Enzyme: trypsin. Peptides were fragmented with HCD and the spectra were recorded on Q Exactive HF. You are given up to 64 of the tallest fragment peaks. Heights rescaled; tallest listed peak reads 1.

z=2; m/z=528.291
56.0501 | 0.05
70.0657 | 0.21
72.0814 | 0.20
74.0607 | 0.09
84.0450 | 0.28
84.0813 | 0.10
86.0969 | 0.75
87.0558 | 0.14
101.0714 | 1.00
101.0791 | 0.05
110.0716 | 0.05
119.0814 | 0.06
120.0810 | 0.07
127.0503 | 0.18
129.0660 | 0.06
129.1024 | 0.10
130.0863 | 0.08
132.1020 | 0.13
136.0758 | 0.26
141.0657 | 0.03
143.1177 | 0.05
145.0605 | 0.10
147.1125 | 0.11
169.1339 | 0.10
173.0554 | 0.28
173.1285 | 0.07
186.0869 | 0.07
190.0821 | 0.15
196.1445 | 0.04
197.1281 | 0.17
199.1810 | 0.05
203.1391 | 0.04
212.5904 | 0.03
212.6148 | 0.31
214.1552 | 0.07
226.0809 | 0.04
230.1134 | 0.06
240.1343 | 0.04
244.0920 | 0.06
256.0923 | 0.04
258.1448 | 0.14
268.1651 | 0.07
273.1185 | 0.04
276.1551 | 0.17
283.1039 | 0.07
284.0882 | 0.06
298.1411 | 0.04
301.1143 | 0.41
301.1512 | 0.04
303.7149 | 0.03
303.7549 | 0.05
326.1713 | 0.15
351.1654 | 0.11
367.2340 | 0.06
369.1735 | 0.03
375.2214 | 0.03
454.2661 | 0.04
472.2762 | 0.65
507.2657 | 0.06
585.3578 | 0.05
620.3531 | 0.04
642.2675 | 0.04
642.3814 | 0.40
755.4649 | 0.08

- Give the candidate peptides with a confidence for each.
  1. GDQIGLPVEK (99%)

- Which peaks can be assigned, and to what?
  147.1125: y1, 276.1551: y2, 375.2214: y3, 472.2762: y4, 585.3578: y5, 642.3814: y6, 755.4649: y7, 173.0554: b2, 301.1143: b3, 129.1024: y1-H2O, 130.0863: y1-NH3, 258.1448: y2-H2O, 454.2661: y4-H2O, 283.1039: b3-H2O, 284.0882: b3-NH3, 145.0605: a2, 273.1185: a3, 169.1339: internal-PV-CO, 197.1281: internal-PV, 244.0920: internal-DQ, 268.1651: internal-GLP, 326.1713: internal-PVE, 367.2340: internal-GLPV, 70.0657: imm P, 72.0814: imm V, 84.0450: imm E-H2O, 84.0813: imm K-NH3, 86.0969: imm L/I, 101.0714: imm Q

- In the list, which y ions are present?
  y1, y2, y3, y4, y5, y6 and y7.

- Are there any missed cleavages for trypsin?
  There are none.